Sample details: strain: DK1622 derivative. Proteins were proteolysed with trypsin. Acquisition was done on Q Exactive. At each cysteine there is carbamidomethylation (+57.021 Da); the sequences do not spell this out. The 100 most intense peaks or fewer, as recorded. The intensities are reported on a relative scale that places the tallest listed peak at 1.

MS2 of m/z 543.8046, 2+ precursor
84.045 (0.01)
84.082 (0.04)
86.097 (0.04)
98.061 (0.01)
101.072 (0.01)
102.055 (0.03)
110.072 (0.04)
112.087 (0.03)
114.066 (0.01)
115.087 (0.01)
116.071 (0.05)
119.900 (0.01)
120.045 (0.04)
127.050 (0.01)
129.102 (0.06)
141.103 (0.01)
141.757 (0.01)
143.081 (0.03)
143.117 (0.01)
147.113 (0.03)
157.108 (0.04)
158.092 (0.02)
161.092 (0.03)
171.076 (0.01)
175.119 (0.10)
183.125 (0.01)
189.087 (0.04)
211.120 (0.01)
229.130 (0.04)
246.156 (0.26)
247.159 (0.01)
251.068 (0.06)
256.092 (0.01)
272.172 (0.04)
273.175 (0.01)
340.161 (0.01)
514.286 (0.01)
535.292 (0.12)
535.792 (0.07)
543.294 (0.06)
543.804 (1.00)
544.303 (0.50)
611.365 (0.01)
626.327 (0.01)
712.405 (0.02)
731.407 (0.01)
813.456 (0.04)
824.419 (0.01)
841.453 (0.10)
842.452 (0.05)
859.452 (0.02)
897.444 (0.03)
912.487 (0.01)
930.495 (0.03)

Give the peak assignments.
Imm-E-H2O = 84.045; Imm-L/I = 86.097; Imm-Q = 101.072; Imm-E = 102.055; Imm-R-NH3 = 112.087; AA-CO internal = 115.087; AA internal = 143.081; y1-H2O = 157.108; y1-NH3 = 158.092; y1 = 175.119; b2-NH3 = 211.120; y2-NH3 = 229.130; y2 = 246.156; y2 iso1 = 247.159; precursor-NH3^2 = 535.292; precursor-NH3^2 iso1 = 535.792; precursor^2 = 543.804; precursor^2 iso1 = 544.303; b6 = 611.365; b7 = 712.405; y7 = 731.407; a8 = 813.456; b8-NH3 = 824.419; b8 = 841.453; b8 iso1 = 842.452; y8 = 859.452; b9 = 912.487; y9 = 930.495

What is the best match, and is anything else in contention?
- RAQAALTEAR | 0.99

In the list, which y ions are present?
y1, y2, y7, y8 and y9.